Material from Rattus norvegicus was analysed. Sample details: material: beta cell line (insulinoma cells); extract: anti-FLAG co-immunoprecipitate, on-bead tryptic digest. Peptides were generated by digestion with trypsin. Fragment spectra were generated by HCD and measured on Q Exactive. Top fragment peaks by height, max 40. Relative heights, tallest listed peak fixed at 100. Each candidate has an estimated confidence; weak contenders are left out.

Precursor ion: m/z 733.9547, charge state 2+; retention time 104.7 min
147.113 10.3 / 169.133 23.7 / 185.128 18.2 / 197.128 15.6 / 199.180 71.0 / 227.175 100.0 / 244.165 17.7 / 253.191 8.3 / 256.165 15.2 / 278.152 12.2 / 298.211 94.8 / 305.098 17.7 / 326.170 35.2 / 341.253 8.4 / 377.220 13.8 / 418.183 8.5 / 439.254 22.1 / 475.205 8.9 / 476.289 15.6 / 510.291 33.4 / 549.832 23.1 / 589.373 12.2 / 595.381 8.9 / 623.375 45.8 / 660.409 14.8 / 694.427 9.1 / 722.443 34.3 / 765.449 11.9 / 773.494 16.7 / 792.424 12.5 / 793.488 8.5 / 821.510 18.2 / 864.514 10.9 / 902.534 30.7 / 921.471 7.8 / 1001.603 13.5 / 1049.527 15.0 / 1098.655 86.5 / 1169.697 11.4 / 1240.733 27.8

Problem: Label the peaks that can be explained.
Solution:
147.113 → y1 +K
278.152 → y2 +M
377.220 → y3 +V
476.289 → y4 +V
589.373 → y5 +L
660.409 → y6 +A
773.494 → y7 +L
902.534 → y8 +E
1001.603 → y9 +V
1098.655 → y10 +P
549.832 → y10²⁺
1169.697 → y11 +A
1240.733 → y12 +A
227.175 → b2 +IL
298.211 → b3 +A
199.180 → a2
169.133 → internal-PV-CO
185.128 → internal-LA
197.128 → internal-PV
256.165 → internal-LAA
326.170 → internal-PVE
439.254 → internal-PVEL
510.291 → internal-PVELA
623.375 → internal-PVELAL

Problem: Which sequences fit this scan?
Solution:
* ILAAPVELALVVMK: 99%

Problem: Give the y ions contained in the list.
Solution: y1, y2, y3, y4, y5, y6, y7, y8, y9, y10, y11 and y12.

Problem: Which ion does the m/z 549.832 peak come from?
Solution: Peak m/z 549.832 -> y10²⁺: the last 10 residues (PVELALVVMK), charge 2+.